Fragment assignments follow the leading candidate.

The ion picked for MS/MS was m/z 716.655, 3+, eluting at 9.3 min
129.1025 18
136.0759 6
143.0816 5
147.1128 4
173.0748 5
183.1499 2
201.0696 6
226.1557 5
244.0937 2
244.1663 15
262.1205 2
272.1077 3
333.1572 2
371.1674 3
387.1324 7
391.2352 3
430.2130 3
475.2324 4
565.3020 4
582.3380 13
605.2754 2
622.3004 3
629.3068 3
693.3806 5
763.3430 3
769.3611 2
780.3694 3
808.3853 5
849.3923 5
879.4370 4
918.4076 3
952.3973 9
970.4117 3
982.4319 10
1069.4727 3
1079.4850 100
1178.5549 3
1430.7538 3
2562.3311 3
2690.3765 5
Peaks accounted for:
| m/z | ion |
|---|---|
| 147.1128 | y1 +K |
| 244.1663 | y2 +P |
| 391.2352 | y3 +F |
| 565.3020 | y5 +SS |
| 808.3853 | y7 +DQ |
| 982.4319 | y9 +CA |
| 1079.4850 | y10 +P |
| 1178.5549 | y11 +V |
| 143.0816 | b2 +AA |
| 475.2324 | b5 +ANF |
| 622.3004 | b6 +F |
| 780.3694 | b8 +SA |
| 970.4117 | b10 +SC |
| 1069.4727 | b11 +V |
| 129.1025 | y1-H2O |
| 226.1557 | y2-H2O |
| 605.2754 | b6-NH3 |
| 763.3430 | b8-NH3 |
| 849.3923 | b9-H2O |
| 952.3973 | b10-H2O |
| 173.0748 | int PC-CO |
| 201.0696 | int PC |
| 244.0937 | int DQ |
| 262.1205 | int NF |
| 272.1077 | int PCA |
| 333.1572 | int ANF |
| 387.1324 | int PCAD |
Sequence: AAANFFSASCVPCADQSSFPK
Match confidence: 99%
Other candidates: none in contention
PTMs: none; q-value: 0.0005; Protein: Serotransferrin (TF, Q29443); Precursor neutral mass: 2146.943 Da; Residues whose order the peaks leave open: A3-F5, S7-A8, S9-C10, C13-A14, D15-Q16

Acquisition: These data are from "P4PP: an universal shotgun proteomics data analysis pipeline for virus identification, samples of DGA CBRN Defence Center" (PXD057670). A shotgun proteomics data analysis pipeline and database were developed to identify human-infectious virus species from proteomic data. For evaluation, supernatants of Vero cell cultures infected with three Togaviridae (Rio Negro, Sindbis and Pixuna virus) and a negative sample were analysed. The sample: strain: Vero; material: cell culture supernatant; extract: SP3 bead-based trypsin digest. Digested with trypsin. Tandem mass spectra were obtained on Q Exactive.